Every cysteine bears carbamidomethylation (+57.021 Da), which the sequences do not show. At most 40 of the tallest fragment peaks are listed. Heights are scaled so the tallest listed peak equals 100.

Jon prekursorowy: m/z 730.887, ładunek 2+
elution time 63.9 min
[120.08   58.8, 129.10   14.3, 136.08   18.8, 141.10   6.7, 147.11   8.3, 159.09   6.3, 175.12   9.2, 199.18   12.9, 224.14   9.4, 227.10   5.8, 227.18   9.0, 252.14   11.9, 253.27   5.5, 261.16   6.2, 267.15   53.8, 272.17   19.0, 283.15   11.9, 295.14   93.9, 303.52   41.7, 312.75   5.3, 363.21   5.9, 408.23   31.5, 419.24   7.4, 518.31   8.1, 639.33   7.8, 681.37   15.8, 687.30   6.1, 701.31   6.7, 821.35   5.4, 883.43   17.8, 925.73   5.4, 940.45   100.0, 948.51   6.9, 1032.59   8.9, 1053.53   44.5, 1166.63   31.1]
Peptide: FFLLGSDYVFPR [high, 99%]
Mods: none; Chemical formula: C73H101N15O17; Theoretical neutral mass: 1459.7500 Da; Matched intensity: 75%; Bond coverage: 9 of 11; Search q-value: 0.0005; Neutral mass: 1459.759 Da; Residues whose order the peaks leave open: S6-D7
Matched peaks:
| m/z | ion |
|---|---|
| 120.08 | Imm-F |
| 136.08 | Imm-Y |
| 175.12 | y(1) |
| 199.18 | int(LL-CO) |
| 227.18 | int(LL) |
| 261.16 | int(FL) |
| 267.15 | a(2) |
| 272.17 | y(2) |
| 295.14 | b(2) |
| 408.23 | b(3) |
| 419.24 | y(3) |
| 518.31 | y(4) |
| 681.37 | y(5) |
| 883.43 | y(7) |
| 940.45 | y(8) |
| 1053.53 | y(9) |
| 1166.63 | y(10) |

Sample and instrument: Organism: Cohnella sp. Sample details: strain: 56 VKM B-36720; genome: JAZDQE000000000; material: culture supernatant (secretome); extract: in-gel tryptic digest. The proteins had been digested by trypsin. For these measurements the instrument was Q Exactive HF and fragmentation was done by HCD.